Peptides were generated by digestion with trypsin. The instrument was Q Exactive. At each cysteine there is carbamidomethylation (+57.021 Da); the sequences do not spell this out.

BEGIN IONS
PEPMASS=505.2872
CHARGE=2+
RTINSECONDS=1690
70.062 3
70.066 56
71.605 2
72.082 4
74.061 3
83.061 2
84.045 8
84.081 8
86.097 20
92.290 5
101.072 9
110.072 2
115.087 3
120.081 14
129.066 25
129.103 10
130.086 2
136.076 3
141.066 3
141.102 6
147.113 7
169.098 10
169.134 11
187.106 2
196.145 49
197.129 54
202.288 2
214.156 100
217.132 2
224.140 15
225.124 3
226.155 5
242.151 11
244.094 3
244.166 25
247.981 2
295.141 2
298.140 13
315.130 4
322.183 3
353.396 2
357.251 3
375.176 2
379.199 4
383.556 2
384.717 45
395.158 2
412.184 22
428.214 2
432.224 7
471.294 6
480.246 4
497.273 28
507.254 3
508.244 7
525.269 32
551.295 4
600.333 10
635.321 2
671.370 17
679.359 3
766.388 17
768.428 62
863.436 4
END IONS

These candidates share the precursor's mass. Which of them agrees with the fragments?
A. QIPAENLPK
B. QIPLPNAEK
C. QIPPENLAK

A, which is QIPAENLPK. Matching b and y ions: 9 for A, 5 for B and 5 for C.

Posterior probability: 0.99
Annotation: 70.066 -> Imm-P; 84.045 -> Imm-E-H2O; 84.081 -> Imm-K-NH3; 86.097 -> Imm-L/I; 101.072 -> a1; 129.103 -> y1-H2O; 130.086 -> y1-NH3; 141.102 -> int(PA-CO); 147.113 -> y1; 169.098 -> int(PA); 214.156 -> a2; 224.140 -> b2-H2O; 225.124 -> b2-NH3; 226.155 -> y2-H2O; 242.151 -> b2; 244.094 -> int(EN); 244.166 -> y2; 298.140 -> int(PAE); 315.130 -> int(AEN); 357.251 -> y3; 384.717 -> y7++; 412.184 -> int(PAEN); 428.214 -> int(AENL); 471.294 -> y4; 525.269 -> int(PAENL); 600.333 -> y5; 635.321 -> b6-H2O; 671.370 -> y6; 768.428 -> y7
Apparently also in the isolation window: FPSQTQFR [z=2] - 551.295 -> y4; 679.359 -> y5; 766.388 -> y6; 863.436 -> y7